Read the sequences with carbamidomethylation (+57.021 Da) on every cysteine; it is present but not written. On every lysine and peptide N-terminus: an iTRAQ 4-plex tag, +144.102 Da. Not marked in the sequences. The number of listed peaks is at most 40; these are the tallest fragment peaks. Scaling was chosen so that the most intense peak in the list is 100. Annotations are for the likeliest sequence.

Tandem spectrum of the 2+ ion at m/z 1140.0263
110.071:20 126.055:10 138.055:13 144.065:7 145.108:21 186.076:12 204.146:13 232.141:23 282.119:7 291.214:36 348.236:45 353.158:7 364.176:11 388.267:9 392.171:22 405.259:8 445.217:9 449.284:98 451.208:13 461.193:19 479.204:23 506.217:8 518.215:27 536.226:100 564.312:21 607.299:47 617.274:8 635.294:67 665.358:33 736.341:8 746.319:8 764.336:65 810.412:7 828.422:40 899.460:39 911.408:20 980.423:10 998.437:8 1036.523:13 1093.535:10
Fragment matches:
y_1 +K 291.214
y_2 +G 348.236
y_3 +T 449.284
y_4 +D 564.312
y_5 +T 665.358
y_6 +Y 828.422
y_7 +A 899.460
y_8 +H 1036.523
y_9 +G 1093.535
b_1 +S 232.141
b_2 +C 392.171
b_3 +S 479.204
b_4 +G 536.226
b_5 +V 635.294
b_6 +E 764.336
b_7 +F 911.408
b_8 +S 998.437
y_6-H2O 810.412
b_3-H2O 461.193
b_4-H2O 518.215
b_6-H2O 746.319
b_8-H2O 980.423
a_1 204.146
a_2 364.176
a_3 451.208
a_5 607.299
a_6 736.341
int. SGH 282.119
int. SGHA 353.158
imm. H 110.071
intact tag 145.108
First choice: SCSGVEFSTSGHAYTDTGK (almost certain)
Mods: only the fixed ones
Chemical formula: C90[13C]6H147N25[15N]2O35S
Monoisotopic mass: 2278.0416 Da
Precursor mass error: -1.5 ppm
Explained intensity: 91%

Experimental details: The sample under study is from Mus musculus. Sample details: material: sperm; itraq mix: Cmtm4 knockout and wild type. The protease used was trypsin. Mass spectrometer used: Q Exactive.